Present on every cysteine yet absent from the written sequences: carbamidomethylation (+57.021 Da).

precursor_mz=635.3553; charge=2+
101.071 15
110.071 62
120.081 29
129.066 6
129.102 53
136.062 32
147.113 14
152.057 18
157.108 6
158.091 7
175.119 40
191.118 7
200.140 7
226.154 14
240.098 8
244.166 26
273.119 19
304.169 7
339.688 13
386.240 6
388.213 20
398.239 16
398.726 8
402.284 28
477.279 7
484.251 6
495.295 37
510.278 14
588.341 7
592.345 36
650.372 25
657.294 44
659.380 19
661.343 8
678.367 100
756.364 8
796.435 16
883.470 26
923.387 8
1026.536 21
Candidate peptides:
#1 RPNAAPAPPPGPK | confident
Modifications: none
Molecular formula: C57H92N18O15
Share of listed intensity explained: 45%
Cleavages seen: 7 of 12
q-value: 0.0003
Observed mass: 1268.696 Da
Matched peaks: 678.367 b7, 129.102 y1-H2O, 495.295 y5, 592.345 y6, 244.166 y2, 650.372 a7, 388.213 b8(2+), 398.239 y4, 510.278 b5, 226.154 y2-H2O, 147.113 y1, 339.688 b7(2+), 661.343 b7-NH3, 304.169 b6(2+)

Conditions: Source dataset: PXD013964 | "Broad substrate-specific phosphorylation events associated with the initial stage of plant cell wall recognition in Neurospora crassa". The biological material was derived from Neurospora crassa. Recorded for this sample: strain: FGSC 2489; genotype: wild type; medium: Vogel's salts, pre-grown on 2% sucrose; treatment: glucomannodextrins; dose: 2 mM; time: 2 minute. Protein cleavage by trypsin. The data come from Q Exactive.